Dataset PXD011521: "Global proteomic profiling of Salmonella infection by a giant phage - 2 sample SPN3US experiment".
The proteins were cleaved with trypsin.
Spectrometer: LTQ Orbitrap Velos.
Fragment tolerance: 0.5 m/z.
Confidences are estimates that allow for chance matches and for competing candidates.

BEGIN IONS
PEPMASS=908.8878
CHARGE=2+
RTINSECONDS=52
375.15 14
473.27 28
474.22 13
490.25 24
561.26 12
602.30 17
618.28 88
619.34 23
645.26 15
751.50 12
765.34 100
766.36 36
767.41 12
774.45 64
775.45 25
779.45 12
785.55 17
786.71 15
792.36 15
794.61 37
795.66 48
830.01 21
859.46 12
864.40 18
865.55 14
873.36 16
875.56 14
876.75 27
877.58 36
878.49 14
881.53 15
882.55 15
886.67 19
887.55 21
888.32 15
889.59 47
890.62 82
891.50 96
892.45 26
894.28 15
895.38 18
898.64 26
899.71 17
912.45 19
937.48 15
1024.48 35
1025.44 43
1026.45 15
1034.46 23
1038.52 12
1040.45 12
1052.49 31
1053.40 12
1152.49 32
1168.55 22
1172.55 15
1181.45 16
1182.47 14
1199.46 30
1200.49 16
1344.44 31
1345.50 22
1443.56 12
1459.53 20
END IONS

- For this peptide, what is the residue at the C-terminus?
  K (lysine).

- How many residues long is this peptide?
  Its length is 17 residues.

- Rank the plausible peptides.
  TGAQDGDM[+15.9949]IFFGADNNK, probability 0.99

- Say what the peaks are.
  y3+ at 375.15, b5+ at 473.27, y4+ at 490.25, y5+ at 561.26, y6+ at 618.28, y6+ isotope at 619.34, b7+ at 645.26, y7+ at 765.34, y7+ isotope at 766.36, b8+ at 792.36, y14++ at 794.61, y15++ at 830.01, y8-NH3+ at 895.38, y8+ at 912.45, y9+ at 1025.44, y9+ isotope at 1026.45, b10-H2O+ at 1034.46, b10+ at 1052.49, b10+ isotope at 1053.40, y10+ at 1172.55, b11-H2O+ at 1181.45, b11+ at 1199.46, b11+ isotope at 1200.49, y12+ at 1344.44, y12+ isotope at 1345.50, y13+ at 1459.53

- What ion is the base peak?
  m/z 765.34 is labelled y7+, which refers to the last 7 residues (FGADNNK), charge 1+.